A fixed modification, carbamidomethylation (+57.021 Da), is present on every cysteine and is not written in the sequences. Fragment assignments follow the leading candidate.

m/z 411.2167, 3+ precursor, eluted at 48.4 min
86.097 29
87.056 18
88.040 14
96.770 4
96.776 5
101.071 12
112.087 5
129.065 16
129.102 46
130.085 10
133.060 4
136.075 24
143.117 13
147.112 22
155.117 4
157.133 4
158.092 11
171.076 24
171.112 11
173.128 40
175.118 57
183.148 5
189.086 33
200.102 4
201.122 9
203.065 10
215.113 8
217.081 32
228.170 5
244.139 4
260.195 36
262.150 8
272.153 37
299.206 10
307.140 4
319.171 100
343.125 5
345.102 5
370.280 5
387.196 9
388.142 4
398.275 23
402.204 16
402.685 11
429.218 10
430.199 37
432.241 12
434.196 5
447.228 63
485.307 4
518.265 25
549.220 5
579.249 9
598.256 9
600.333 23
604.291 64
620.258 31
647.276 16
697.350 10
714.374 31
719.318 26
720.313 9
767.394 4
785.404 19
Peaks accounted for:
- 175.12: y1+
- 262.15: y2+
- 319.17: y3+
- 447.23: y4+
- 518.27: y5+
- 228.17: b2+
- 299.21: b3+
- 398.28: b4+
- 485.31: b5+
- 600.33: b6+
- 714.37: b7+
- 158.09: y1-NH3+
- 244.14: y2-H2O+
- 429.22: y4-H2O+
- 430.20: y4-NH3+
- 215.11: y4-H2O++
- 697.35: b7-NH3+
- 767.39: b8-H2O+
- 370.28: a4+
- 388.14: int SDNA
- 87.06: Imm-N
- 88.04: Imm-D
- 101.07: Imm-Q
- 112.09: Imm-R-NH3
Best match: KVAVSDNAQGSR
Est. probability: 0.99
Chemical formula: C49H86N18O19
Precursor error: -2.7 ppm
Share of listed intensity explained: 42%
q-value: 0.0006
Peptide ends: one end was not made by the enzyme
Order not shown by the fragments: K1-V2

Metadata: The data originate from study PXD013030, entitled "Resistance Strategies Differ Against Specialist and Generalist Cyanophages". Experimental condition: organism: Synechococcus; treatment: cyanophage infection. The sample was digested using trypsin. Acquired on Q Exactive with HCD.